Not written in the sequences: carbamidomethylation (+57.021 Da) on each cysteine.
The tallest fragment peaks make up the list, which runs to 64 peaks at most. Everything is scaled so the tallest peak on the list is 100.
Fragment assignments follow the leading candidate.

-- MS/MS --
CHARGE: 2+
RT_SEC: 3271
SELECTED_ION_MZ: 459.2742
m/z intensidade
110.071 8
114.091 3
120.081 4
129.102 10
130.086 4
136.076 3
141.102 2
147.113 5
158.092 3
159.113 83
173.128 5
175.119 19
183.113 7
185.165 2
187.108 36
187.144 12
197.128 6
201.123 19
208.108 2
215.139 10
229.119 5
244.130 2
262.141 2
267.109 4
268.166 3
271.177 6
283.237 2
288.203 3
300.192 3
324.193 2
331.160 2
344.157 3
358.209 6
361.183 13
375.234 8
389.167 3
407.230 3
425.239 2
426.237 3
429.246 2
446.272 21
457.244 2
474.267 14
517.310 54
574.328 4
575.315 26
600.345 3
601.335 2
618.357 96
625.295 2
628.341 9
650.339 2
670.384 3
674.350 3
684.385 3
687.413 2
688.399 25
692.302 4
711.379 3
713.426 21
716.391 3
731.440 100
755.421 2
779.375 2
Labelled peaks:
| m/z | ion |
|---|---|
| 175.12 | y1 |
| 288.20 | y2 |
| 375.23 | y3 |
| 446.27 | y4 |
| 517.31 | y5 |
| 618.36 | y6 |
| 731.44 | y7 |
| 187.11 | b2 |
| 300.19 | b3 |
| 158.09 | y1-NH3 |
| 271.18 | y2-NH3 |
| 358.21 | y3-NH3 |
| 429.25 | y4-NH3 |
| 600.35 | y6-H2O |
| 601.34 | y6-NH3 |
| 713.43 | y7-H2O |
| 159.11 | a2 |
| 173.13 | internal SI-CO |
| 183.11 | internal SI-H2O |
| 187.14 | internal LT-CO |
| 197.13 | internal LT-H2O |
| 201.12 | internal SI |
| 215.14 | internal LT |
| 244.13 | internal TAA |
| 331.16 | internal TAAS |
Possible sequences:
1. SVLTAASIR [secure]
PTMs: none
Chemical formula: C39H72N12O13
Precursor mass error: -0.4 ppm
Share of listed intensity explained: 73%
Protein match: NADP-dependent oxidoreductase domain-containing protein (g.18698, A0A1B6H3R3)
Protein positions: 9-17
Neutral mass: 916.534 Da
Stretches of unproven order: S1-V2
Another precursor seems to contribute: EVLTLGER, charge 2, m/z 458.76; its peaks: b2 229.12, y3 361.18, y4 474.27, y5 575.32, y6 688.40

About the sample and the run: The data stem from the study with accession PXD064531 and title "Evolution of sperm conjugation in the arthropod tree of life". Conditions of this sample: organism: Cuerna striata; material: spermatostyles (pooled from several males); extract: SDS-PAGE gel slice, in-gel tryptic digest; fraction: gel slice 2. Protein digestion was performed with trypsin. Source instrument: Orbitrap Fusion Lumos.